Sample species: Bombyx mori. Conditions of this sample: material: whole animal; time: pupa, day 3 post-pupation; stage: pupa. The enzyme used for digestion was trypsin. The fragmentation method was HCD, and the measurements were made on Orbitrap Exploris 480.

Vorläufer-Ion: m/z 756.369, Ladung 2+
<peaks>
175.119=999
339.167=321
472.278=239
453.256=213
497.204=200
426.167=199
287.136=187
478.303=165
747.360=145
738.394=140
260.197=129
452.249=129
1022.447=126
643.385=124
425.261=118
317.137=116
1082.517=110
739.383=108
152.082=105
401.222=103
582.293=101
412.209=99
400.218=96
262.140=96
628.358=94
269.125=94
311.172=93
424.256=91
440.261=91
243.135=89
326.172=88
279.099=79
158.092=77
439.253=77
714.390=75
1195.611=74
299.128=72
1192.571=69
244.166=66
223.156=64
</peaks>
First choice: (+42.01)-HHIYGDFQPLDK [40%]
Observed mass: 1510.723 Da
Peak identities: 262.140 y2 +DK, 472.278 y4 +PL, 1082.517 y9, 1195.611 y10 +I, 317.137 b2 +(+42.01)-HH, 299.128 b2-H2O, 412.209 b3-H2O, 1022.447 b8-H2O, 152.082 a1, 747.360 p-H2O 2+, 326.172 PLD internal